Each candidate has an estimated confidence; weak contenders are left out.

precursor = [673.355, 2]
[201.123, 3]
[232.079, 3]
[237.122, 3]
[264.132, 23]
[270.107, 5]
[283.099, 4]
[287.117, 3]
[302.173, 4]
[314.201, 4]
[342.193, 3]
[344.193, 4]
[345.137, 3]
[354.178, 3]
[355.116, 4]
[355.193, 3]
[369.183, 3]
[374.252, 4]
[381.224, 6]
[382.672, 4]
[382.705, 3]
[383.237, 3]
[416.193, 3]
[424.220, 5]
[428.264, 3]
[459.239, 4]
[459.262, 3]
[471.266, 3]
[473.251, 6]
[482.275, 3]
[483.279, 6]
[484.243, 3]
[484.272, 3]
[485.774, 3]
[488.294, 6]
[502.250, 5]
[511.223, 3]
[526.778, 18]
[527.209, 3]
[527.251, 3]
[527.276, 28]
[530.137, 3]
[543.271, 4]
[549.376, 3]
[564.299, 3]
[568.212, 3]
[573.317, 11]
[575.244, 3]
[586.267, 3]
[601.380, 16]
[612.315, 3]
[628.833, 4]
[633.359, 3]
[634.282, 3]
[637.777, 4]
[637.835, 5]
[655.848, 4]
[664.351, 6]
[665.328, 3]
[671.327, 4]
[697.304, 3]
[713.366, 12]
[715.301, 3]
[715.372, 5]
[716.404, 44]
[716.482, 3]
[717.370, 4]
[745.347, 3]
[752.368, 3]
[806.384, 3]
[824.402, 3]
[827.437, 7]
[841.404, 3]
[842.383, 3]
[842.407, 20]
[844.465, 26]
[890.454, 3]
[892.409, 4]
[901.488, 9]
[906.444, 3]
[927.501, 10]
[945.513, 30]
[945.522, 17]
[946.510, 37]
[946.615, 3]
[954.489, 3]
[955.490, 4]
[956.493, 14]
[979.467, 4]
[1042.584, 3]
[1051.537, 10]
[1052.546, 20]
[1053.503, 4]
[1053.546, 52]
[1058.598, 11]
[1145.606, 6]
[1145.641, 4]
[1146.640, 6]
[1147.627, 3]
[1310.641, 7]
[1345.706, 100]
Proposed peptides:
1) AESITQDLNAKR	firm, 99%
Mods: none
Theoretical neutral mass: 1344.6997 Da
Share of listed intensity explained: 39%
Bonds covered: 9 of 11
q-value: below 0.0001
Species: Schizosaccharomyces pombe
Measured neutral mass: 1344.695 Da
Identified fragments:
  374.252 y(3)
  488.294 y(4)
  601.380 y(5)
  716.404 y(6)
  844.465 y(7)
  945.513 y(8)
  1058.598 y(9)
  1145.641 y(10)
  573.317 y(10)^2
  637.835 y(11)^2
  502.250 b(5)
  745.347 b(7)
  471.266 y(4)-17
  827.437 y(7)-17
  927.501 y(8)-18
  628.833 y(11)-18^2
  270.107 b(3)-18
  484.243 b(5)-18
  841.404 b(8)-17
  664.351 precursor-18^2
  1345.706 precursor
  302.173 int SIT

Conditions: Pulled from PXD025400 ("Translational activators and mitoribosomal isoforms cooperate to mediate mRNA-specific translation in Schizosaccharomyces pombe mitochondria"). The sample comes from Schizosaccharomyces pombe 927. Proteins were digested with trypsin. Run on timsTOF Pro.